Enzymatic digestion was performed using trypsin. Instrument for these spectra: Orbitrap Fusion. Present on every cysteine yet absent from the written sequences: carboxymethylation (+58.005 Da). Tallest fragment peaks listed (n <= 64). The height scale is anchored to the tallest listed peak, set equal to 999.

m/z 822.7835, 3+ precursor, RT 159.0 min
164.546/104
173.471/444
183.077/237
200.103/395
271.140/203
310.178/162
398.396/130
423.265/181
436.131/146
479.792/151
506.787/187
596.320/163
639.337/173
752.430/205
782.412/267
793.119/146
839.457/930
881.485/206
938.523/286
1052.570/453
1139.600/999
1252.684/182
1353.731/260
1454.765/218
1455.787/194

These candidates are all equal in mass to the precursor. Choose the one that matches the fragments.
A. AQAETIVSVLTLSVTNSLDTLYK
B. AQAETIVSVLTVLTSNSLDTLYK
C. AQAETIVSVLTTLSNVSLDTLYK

Best fit: C

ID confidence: near certain, 99%
Labelled peaks: 1139.600 -> y10 | 839.457 -> y7 | 1052.570 -> y9 | 200.103 -> b2 | 938.523 -> y8 | 782.412 -> b8-H2O | 1353.731 -> y12 | 183.077 -> b2-NH3 | 1454.765 -> y13 | 881.485 -> b9-H2O | 752.430 -> y6 | 271.140 -> b3 | 1252.684 -> y11 | 423.265 -> y3 | 639.337 -> y5 | 310.178 -> y2